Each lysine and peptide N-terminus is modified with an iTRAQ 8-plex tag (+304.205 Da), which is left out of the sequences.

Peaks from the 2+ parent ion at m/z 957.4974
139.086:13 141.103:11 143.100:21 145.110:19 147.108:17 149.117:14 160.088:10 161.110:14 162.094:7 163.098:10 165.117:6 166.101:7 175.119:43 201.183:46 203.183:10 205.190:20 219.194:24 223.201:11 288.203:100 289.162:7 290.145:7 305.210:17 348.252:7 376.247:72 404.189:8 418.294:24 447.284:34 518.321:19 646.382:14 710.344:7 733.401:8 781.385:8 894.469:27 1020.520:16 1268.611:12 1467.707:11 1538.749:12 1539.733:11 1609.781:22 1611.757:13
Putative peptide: AAAQSTADIAGYSDLR (prob. 99%)
Formula: C74[13C]7H132N23[15N]O29
Theoretical neutral mass: 1912.9797 Da
Precursor error: +0.3 ppm
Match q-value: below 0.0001
Source protein: Poly [ADP-ribose] polymerase (A0A3Q1ELU6)
Precursor neutral mass: 1912.980 Da
Labelled peaks: y(1)+ at 175.119, y(2)+ at 288.203, y(6)+ at 710.344, y(7)+ at 781.385, y(8)+ at 894.469, y(12)+ at 1268.611, y(14)+ at 1467.707, y(15)+ at 1538.749, b(1)+ at 376.247, b(2)+ at 447.284, b(3)+ at 518.321, b(4)+ at 646.382, b(5)+ at 733.401, b(8)+ at 1020.520, b(14)-NH3+ at 1609.781, a(1)+ at 348.252, cleaved tag at 305.210

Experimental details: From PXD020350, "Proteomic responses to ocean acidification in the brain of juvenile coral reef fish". Derived from Acanthochromis polyacanthus. Conditions of this sample: material: whole brain; time: juvenile, 5 weeks old; extract: protein, tryptic peptides, SCX fractionated; mixed channels: control and elevated CO2 (short-term, long-term, inter-generational) for sensitive and tolerant parental phenotypes. The digesting enzyme was trypsin. Data were collected on Q Exactive HF.